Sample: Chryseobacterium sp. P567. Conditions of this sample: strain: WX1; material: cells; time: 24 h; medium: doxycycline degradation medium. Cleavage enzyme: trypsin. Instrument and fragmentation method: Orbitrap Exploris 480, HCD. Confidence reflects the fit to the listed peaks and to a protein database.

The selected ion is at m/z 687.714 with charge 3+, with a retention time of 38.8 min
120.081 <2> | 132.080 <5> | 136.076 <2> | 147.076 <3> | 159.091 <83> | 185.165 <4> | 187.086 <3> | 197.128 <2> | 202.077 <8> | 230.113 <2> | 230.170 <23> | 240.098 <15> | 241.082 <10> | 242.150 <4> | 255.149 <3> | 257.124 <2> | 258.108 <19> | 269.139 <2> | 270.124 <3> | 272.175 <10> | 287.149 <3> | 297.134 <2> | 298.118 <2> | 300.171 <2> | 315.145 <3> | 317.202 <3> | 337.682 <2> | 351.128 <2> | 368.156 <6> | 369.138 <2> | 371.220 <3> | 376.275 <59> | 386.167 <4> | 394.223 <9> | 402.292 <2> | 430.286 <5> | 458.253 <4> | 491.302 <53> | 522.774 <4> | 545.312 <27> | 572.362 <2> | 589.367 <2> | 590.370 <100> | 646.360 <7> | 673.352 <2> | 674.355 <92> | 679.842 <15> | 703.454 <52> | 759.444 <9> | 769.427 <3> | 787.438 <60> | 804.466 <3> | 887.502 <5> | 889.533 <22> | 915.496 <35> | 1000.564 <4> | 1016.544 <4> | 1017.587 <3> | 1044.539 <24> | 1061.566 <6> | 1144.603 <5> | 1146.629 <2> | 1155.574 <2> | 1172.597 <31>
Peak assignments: 376.275: y(1) +K(tmt); 491.302: y(2) +D; 590.370: y(3) +V; 703.454: y(4) +I; 889.533: y(5) +W; 1017.587: y(6) +Q; 1146.629: y(7) +E; 317.202: b(1) +(tmt)-S; 430.286: b(2) +I; 545.312: b(3) +D; 674.355: b(4) +E; 787.438: b(5) +I; 915.496: b(6) +Q; 1044.539: b(7) +E; 1172.597: b(8) +Q; 572.362: y(3)-18; 1000.564: y(6)-17; 769.427: b(5)-18; 1155.574: b(8)-17; 402.292: a(2); 646.360: a(4); 759.444: a(5); 887.502: a(6); 1016.544: a(7); 1144.603: a(8); 230.113: internal-QE-28; 240.098: internal-QE-18; 242.150: internal-IQ; 258.108: internal-QE; 272.175: internal-WI-28; 287.149: internal-QW-28; 300.171: internal-WI; 315.145: internal-QW; 368.156: internal-QEQ-18; 386.167: internal-QEQ; 159.091: imm(W); 230.170: tag ion
Peptide candidates:
1) (tmt)-SIDEIQEQWIVDK(tmt) - secure, 99%
Monoisotopic mass: 2060.1196 Da
Intensity explained: 88%
Bonds covered: 12 of 12
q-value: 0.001
From protein: Glycerol kinase (glpK, A0A411DNH5)
Location: 455-467
Measured neutral mass: 2060.120 Da
Stretches of unproven order: none